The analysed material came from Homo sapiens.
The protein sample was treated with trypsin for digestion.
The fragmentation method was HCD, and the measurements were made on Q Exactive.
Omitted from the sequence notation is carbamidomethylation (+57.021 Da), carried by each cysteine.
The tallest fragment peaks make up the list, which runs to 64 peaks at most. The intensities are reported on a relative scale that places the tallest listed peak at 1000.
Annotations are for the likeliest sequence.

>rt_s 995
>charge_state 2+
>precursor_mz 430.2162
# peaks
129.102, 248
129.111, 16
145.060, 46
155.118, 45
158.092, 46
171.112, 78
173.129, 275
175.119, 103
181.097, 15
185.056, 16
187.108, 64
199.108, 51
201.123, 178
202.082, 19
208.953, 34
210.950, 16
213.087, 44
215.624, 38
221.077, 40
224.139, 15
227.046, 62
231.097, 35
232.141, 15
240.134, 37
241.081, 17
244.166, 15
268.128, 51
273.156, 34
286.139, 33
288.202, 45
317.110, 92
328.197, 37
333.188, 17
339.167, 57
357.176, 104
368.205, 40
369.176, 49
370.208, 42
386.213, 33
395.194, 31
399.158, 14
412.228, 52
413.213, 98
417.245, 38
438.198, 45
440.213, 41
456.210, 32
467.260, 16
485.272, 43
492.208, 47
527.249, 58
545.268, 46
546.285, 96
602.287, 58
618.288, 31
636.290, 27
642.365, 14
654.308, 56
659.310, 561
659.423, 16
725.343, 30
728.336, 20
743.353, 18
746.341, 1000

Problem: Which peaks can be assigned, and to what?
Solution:
746.341  y8+
659.310  y7+
173.129  a2+
201.123  b2+
175.119  y1+
413.213  y4-NH3+
317.110  internal-SGGD
171.112  internal-PT-CO
527.249  b6+
602.287  y6+
412.228  y4-H2O+
199.108  internal-PT
158.092  y1-NH3+
545.268  y5+
145.060  internal-SG
213.087  internal-DP
215.624  y4++
240.134  b3-H2O+
728.336  y8-H2O+
202.082  internal-SGG
333.188  y3+
232.141  y2+
181.097  internal-PT-H2O

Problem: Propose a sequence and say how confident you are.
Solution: ISGGDPTGR
Certainty: secure

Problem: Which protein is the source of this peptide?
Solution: Cadherin-2 (CDH2, P19022), residues 422 to 430.

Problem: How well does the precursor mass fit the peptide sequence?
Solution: The m/z should be 430.2170 in theory, so the error is -2.0 ppm.

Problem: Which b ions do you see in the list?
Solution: b2 and b6.